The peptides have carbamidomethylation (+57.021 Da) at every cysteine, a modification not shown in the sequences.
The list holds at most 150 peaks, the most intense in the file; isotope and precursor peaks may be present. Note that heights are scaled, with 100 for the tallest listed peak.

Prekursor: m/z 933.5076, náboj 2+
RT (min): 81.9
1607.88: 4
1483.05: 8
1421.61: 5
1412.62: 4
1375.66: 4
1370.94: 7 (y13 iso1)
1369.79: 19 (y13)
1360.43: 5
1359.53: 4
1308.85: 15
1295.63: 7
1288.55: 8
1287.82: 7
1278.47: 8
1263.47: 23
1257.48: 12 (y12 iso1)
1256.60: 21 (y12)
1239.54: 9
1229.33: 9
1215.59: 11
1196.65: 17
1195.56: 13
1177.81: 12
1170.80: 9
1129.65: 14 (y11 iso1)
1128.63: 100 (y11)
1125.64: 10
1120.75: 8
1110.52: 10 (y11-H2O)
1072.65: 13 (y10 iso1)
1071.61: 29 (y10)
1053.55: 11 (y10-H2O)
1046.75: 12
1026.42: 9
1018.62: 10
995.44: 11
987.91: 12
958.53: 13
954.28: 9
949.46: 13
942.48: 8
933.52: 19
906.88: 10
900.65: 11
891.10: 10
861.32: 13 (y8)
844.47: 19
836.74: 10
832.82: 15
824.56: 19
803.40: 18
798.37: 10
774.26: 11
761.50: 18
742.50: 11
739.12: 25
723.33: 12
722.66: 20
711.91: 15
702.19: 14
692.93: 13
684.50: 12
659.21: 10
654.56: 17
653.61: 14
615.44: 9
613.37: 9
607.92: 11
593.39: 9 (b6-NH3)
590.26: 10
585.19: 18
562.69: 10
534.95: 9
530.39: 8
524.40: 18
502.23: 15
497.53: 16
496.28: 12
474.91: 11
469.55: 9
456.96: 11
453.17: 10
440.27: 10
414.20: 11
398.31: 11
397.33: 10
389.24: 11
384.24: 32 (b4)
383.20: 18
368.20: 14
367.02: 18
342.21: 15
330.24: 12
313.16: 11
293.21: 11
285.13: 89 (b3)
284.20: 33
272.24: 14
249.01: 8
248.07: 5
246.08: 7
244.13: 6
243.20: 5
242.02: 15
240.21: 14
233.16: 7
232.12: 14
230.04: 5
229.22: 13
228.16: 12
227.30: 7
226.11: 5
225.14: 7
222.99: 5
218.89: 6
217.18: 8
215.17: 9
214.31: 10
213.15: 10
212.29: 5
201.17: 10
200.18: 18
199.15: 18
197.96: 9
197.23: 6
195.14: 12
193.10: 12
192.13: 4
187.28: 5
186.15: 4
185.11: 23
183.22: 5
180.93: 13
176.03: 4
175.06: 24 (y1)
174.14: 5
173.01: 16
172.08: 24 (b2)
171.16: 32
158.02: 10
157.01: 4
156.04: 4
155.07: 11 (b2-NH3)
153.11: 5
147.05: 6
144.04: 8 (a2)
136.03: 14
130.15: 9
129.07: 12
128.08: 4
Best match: GNIVILQGPLGQSGELDR [99%]
Precursor mass error: -0.0 ppm | Explained intensity: 23% | Bond coverage: 9 of 17 | Observed mass: 1865.001 Da

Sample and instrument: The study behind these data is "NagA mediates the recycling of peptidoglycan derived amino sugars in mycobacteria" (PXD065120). Organism of origin: Mycolicibacterium smegmatis. Conditions of this sample: material: whole cells; medium: Middlebrook 7H9; time: mid-exponential phase (OD600 0.8); genotype: wild type. Digestion: trypsin. The measurements were made on Orbitrap Fusion. Fragment m/z values are accurate only to about 0.5.